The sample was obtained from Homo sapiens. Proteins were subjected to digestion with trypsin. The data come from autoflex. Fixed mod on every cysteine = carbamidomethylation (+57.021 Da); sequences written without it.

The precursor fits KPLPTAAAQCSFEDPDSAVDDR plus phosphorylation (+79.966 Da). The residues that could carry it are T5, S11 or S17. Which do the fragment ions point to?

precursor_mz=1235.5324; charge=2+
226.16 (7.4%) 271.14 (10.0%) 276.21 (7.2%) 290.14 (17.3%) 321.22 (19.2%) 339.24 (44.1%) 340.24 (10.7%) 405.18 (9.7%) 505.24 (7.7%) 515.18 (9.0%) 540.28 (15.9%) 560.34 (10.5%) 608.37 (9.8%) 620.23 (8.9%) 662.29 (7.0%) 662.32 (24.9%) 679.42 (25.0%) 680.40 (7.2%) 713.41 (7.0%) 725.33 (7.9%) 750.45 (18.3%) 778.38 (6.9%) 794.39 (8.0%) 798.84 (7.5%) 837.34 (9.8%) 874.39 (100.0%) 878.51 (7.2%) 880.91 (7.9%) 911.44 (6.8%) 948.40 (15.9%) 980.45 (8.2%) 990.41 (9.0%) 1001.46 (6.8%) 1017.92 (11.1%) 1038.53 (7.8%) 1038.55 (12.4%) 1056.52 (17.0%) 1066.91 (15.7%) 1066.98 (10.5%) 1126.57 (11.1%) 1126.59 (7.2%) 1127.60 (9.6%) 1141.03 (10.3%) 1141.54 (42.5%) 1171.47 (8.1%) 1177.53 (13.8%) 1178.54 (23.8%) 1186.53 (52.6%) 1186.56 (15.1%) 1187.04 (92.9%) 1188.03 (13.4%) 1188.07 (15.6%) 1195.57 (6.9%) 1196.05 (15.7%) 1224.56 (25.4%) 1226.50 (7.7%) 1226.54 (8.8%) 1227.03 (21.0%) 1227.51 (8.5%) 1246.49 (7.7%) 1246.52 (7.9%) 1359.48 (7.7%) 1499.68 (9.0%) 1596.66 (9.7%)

The modification is located at S11, i.e. KPLPTAAAQCS[Phospho]FEDPDSAVDDR. The modification must be on S11, not on T5, to fit b6 at 608.37, b7 at 679.42 and b8 at 750.45. On the basis of y6 at 662.32, y8 at 874.39 and b14 at 1596.66, the site that fits is S11, not S17.

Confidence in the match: 0.99
Fragment ions: 874.39 -> y8, 1187.04 -> prec-98^2 isotope, 1186.53 -> prec-98^2, 339.24 -> b3, 679.42 -> b7, 662.32 -> y6, 1227.03 -> prec-17^2, 750.45 -> b8, 290.14 -> y2, 540.28 -> int. PTAAAQ, 948.40 -> b17^2, 271.14 -> int. AAQ, 608.37 -> b6, 405.18 -> y3, 1596.66 -> b14, 1226.54 -> prec-18^2, 1171.47 -> y21^2, 1038.53 -> b10, 798.84 -> b14^2, 226.16 -> b2, 878.51 -> b9